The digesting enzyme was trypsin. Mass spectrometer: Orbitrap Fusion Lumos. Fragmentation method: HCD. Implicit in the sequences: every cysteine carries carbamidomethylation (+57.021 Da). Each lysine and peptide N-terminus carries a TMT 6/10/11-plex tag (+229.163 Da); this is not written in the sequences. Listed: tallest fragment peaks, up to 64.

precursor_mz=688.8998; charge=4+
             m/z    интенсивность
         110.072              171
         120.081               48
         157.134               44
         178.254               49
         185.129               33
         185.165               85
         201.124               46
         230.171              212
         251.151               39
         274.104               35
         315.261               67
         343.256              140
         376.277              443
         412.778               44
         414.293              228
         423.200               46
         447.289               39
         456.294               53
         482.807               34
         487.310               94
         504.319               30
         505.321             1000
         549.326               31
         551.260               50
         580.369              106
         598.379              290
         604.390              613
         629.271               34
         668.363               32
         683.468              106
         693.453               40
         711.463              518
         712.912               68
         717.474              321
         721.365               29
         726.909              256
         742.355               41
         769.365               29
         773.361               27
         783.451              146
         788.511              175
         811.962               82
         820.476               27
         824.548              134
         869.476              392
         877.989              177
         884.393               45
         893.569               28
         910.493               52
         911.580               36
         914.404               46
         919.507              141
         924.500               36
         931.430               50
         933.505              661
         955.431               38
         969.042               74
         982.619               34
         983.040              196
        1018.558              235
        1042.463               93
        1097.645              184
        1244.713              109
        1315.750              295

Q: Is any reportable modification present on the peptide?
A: Nope.

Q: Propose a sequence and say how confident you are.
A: IAPSILSADFAHLGDQVALVEK
Confidence: very strong, 99%
Also possible: none found

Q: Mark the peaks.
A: y1 +K = 376.277, y2 +E = 505.321, y3 +V = 604.390, y4 +L = 717.474, y5 +A = 788.511, b1 +I = 343.256, b2 +A = 414.293, b4 +PS = 598.379, b5 +I = 711.463, b6 +L = 824.548, b7 +S = 911.580, b8 +A = 982.619, b9 +D = 1097.645, b10 +F = 1244.713, b11 +A = 1315.750, b12(2+) +H = 726.909, b13(2+) +L = 783.451, b14(2+) +G = 811.962, b15(2+) +D = 869.476, b16(2+) +Q = 933.505, b17(2+) +V = 983.040, b18(2+) +A = 1018.558, y2-H2O = 487.310, b4-H2O = 580.369, b5-H2O = 693.453, b7-H2O = 893.569, b16-H2O(2+) = 924.500, a1 = 315.261, a5 = 683.468, int AL-CO = 157.134, int AL = 185.129, int SI = 201.124, int HL = 251.151, int SAD = 274.104, int HLGD = 423.200, immonium H = 110.072, immonium F = 120.081, intact tag = 230.171

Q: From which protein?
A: Ribulose-phosphate 3-epimerase (rpe, B8FS70), residues 4 to 25.

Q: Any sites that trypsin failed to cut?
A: None present.

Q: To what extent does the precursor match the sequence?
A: The theoretical m/z is 688.8967, which gives an error of +4.5 ppm.